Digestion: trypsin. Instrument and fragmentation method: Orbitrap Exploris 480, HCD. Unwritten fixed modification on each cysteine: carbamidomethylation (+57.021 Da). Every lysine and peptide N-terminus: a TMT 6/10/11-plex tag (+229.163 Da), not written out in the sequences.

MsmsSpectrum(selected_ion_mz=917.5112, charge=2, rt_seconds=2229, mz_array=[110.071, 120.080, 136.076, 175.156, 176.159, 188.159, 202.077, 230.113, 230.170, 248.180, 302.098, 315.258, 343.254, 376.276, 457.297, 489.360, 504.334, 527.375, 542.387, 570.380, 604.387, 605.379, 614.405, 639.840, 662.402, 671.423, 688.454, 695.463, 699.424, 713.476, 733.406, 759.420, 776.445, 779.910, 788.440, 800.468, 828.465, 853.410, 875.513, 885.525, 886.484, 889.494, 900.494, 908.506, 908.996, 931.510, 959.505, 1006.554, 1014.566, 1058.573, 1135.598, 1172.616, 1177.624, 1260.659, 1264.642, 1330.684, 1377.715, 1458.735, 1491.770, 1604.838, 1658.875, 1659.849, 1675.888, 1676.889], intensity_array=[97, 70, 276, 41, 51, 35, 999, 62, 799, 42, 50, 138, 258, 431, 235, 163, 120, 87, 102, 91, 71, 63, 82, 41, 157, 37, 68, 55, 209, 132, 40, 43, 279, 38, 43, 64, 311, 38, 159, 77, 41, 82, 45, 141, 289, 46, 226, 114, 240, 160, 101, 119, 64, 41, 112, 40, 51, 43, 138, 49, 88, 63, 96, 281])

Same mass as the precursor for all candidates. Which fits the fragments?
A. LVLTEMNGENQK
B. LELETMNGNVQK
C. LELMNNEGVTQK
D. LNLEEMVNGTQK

D, i.e. LNLEEMVNGTQK.

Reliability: 0.99
Annotated peaks: int. TQ (230.113), cleaved tag (230.170), a1 (315.258), b1 (343.254), y1 (376.276), b2 (457.297), y2 (504.334), a3 (542.387), b3 (570.380), y3 (605.379), y4 (662.402), b4 (699.424), y5-NH3 (759.420), y5 (776.445), a5 (800.468), b5 (828.465), y6 (875.513), precursor-H2O^2 (908.506), precursor-NH3^2 (908.996), a6 (931.510), b6 (959.505), y7 (1006.554), b7 (1058.573), y8 (1135.598), b8 (1172.616), y9 (1264.642), b10 (1330.684), y10 (1377.715), b11 (1458.735), y11 (1491.770)